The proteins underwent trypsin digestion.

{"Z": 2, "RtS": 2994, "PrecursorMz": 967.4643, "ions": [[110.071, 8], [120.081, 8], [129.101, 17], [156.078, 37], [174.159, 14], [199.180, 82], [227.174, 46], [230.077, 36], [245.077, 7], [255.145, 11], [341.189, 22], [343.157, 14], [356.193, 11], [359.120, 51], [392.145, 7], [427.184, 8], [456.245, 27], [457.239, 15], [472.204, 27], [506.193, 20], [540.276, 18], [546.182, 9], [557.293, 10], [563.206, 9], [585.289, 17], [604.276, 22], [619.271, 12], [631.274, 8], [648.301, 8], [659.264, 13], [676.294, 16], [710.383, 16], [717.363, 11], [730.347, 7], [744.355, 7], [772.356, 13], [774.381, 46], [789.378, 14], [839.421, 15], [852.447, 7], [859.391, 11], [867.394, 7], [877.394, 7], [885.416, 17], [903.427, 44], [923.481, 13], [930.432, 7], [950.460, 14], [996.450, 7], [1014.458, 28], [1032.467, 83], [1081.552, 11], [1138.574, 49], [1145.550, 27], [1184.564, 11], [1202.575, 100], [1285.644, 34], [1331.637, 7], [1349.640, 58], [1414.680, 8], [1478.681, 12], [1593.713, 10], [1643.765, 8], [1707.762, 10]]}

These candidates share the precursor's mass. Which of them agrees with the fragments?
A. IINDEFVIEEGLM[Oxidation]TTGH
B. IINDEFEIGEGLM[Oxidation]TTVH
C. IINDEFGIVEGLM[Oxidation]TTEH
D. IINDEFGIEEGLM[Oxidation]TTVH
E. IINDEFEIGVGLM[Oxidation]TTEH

Option D. Count of matched b and y ions: 9 for A, 16 for B, 12 for C, 19 for D and 10 for E.

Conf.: almost certain, 99%
Peak annotations:
156.078	y_1
255.145	y_2
356.193	y_3
457.239	y_4
604.276	y_5
717.363	y_6
774.381	y_7
903.427	y_8
1032.467	y_9
1145.550	y_10
1202.575	y_11
1349.640	y_12
1478.681	y_13
1593.713	y_14
1707.762	y_15
227.174	b_2
456.245	b_4
585.289	b_5
789.378	b_7
540.276	y_5-CH4SO
710.383	y_7-CH4SO
839.421	y_8-CH4SO
885.416	y_8-H2O
1081.552	y_10-CH4SO
1138.574	y_11-CH4SO
1184.564	y_11-H2O
1285.644	y_12-CH4SO
1331.637	y_12-H2O
1414.680	y_13-CH4SO
1643.765	y_15-CH4SO
772.356	b_7-NH3
199.180	a_2
557.293	a_5
230.077	int(ND)
245.077	int(DE)
359.120	int(NDE)
392.145	int(DEF)
472.204	int(INDE)
110.071	imm(H)
120.081	imm(F)